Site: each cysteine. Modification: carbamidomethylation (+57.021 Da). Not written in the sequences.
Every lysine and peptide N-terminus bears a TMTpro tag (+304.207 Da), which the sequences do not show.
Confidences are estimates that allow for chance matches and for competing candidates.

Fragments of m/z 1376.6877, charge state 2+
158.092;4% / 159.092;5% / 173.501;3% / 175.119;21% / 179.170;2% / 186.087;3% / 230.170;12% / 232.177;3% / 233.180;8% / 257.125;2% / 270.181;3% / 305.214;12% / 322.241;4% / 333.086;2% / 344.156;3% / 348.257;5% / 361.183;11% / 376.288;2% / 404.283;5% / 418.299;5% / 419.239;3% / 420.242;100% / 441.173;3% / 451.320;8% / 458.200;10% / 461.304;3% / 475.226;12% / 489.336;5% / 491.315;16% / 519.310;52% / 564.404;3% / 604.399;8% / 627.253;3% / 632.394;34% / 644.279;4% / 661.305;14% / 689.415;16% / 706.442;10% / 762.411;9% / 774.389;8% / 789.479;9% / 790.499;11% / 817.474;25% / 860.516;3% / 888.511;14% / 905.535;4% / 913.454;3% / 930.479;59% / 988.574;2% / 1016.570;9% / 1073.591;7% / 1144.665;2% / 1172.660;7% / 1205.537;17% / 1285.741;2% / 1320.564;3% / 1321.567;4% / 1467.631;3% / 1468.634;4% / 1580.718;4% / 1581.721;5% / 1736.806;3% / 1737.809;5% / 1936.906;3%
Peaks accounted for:
- 175.119: y1 +R
- 361.183: y3 +GE
- 475.226: y4 +N
- 661.305: y5 +W
- 774.389: y6 +L
- 930.479: y8 +GV
- 1205.537: y10 +CD
- 1320.564: y11 +D
- 1467.631: y12 +F
- 1580.718: y13 +L
- 1736.806: y15 +GV
- 420.242: b1 +D
- 519.310: b2 +V
- 632.394: b3 +L
- 689.415: b4 +G
- 817.474: b5 +Q
- 888.511: b6 +A
- 1016.570: b7 +Q
- 1073.591: b8 +G
- 1172.660: b9 +V
- 1285.741: b10 +L
- 158.092: y1-NH3
- 344.156: y3-NH3
- 458.200: y4-NH3
- 644.279: y5-NH3
- 913.454: y8-NH3
- 491.315: a2
- 604.399: a3
- 789.479: a5
- 860.516: a6
- 988.574: a7
- 1144.665: a9
- 186.087: GQ internal
- 257.125: GQA internal
- 270.181: VLG internal
- 333.086: CDG internal
- 159.092: imm W
- 305.214: whole tag
- 1321.567: y11 13C
- 1468.634: y12 13C
- 1581.721: y13 13C
- 1737.809: y15 13C
ID: DVLGQAQGVLFDCDGVLWNGER - 99%
Calculated monoisotopic mass: 2751.3611 Da; Matched intensity: 82%; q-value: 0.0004; Observed mass: 2751.361 Da

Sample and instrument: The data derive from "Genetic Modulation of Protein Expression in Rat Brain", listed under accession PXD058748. The sample material stems from Rattus norvegicus. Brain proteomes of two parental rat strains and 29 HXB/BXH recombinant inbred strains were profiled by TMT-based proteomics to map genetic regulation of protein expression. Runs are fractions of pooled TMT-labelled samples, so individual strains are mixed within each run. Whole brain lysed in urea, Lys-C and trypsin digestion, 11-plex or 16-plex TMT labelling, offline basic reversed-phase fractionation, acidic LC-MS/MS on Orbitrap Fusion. The digest was prepared with trypsin. The instrument in this experiment was Orbitrap Fusion; ions were fragmented by HCD.